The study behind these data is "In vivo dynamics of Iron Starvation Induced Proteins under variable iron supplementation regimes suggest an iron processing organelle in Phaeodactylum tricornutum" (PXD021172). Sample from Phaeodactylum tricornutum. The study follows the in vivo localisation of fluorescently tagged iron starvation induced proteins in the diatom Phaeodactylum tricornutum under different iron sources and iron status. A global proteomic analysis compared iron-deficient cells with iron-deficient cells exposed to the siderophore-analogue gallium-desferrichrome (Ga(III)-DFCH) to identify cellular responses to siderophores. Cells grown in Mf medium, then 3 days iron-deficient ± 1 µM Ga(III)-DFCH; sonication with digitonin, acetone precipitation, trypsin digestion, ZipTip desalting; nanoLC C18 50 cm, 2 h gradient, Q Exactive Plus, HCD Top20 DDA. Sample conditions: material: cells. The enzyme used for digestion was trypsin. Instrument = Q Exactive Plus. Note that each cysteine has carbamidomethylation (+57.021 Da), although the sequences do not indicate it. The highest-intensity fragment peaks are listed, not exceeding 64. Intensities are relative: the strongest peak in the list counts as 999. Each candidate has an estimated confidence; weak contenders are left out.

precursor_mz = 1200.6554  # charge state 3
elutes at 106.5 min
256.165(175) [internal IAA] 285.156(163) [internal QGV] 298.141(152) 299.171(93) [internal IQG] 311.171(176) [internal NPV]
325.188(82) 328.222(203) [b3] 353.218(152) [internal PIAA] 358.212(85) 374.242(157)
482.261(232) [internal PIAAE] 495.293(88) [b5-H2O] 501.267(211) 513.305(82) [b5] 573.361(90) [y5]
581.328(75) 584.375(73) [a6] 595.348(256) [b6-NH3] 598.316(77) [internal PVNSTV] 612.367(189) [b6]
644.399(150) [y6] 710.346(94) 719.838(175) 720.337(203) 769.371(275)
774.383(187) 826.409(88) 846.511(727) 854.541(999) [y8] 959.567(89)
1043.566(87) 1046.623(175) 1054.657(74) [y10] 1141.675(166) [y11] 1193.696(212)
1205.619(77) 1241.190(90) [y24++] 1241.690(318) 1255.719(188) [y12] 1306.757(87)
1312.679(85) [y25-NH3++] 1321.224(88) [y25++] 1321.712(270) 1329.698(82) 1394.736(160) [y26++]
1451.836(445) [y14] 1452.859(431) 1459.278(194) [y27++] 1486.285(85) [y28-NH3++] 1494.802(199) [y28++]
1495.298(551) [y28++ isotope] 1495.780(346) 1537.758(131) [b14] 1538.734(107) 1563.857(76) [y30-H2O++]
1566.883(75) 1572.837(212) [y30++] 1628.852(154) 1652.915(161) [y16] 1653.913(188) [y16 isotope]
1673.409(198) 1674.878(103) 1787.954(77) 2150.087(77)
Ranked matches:
1. TLIQGVAEFCPEAVIAIISNPVNSTVPIAAEILK plus a sodium ion in place of a proton (+21.982 Da), site not determined, very likely, 90%
Protein: malate dehydrogenase (PTTT1_LOCUS33336, A0A8J9SQU9)
Position in protein: 62-95
Protein's organism: Phaeodactylum tricornutum
Precursor neutral mass: 3598.944 Da